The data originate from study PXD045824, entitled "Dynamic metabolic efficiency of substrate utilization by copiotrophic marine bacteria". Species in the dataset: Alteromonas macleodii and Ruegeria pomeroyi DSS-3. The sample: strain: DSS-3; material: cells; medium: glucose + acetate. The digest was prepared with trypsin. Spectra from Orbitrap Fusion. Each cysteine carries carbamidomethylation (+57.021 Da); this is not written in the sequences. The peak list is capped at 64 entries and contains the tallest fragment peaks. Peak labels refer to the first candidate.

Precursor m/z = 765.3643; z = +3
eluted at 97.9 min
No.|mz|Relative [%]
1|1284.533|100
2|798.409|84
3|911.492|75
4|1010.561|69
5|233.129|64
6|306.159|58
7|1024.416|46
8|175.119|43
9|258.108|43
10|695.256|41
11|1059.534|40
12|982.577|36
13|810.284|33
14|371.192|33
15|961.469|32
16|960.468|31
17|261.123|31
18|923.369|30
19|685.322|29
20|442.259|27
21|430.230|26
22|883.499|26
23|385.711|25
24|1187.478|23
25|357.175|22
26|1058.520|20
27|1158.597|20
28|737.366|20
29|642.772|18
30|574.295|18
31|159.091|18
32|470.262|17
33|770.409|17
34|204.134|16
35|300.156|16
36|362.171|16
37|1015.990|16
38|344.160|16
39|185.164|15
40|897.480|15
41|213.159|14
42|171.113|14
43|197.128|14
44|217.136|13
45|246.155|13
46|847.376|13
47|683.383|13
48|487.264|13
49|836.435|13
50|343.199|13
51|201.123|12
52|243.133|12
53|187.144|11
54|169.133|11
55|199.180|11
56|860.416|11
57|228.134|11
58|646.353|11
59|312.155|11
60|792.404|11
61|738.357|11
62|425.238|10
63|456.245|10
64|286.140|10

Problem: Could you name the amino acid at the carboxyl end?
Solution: Arginine, R.

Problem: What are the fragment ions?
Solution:
175.119  y(1)
306.159  y(2)
695.256  y(5)
810.284  y(6)
923.369  y(7)
1024.416  y(8)
1187.478  y(9)
1284.533  y(10)
642.772  y(10)++
286.140  b(3)
685.322  b(6)
798.409  b(7)
911.492  b(8)
1010.561  b(9)
860.416  y(14)-H2O++
201.123  a(2)
770.409  a(7)
883.499  a(8)
169.133  VP-CO internal
185.164  IV-CO internal
197.128  VP internal
213.159  IV internal
233.129  PY-CO internal
261.123  PY internal
344.160  PYT-H2O internal
357.175  DQL internal
362.171  PYT internal
470.262  DQLI internal

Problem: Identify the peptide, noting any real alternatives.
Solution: IDGRDQLIVPYTLDCNDMR (confidence 0.99)

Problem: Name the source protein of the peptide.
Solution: Chitooligosaccharide deacetylase (SPO0872, Q5LV30, Ruegeria pomeroyi), residues 197 to 215.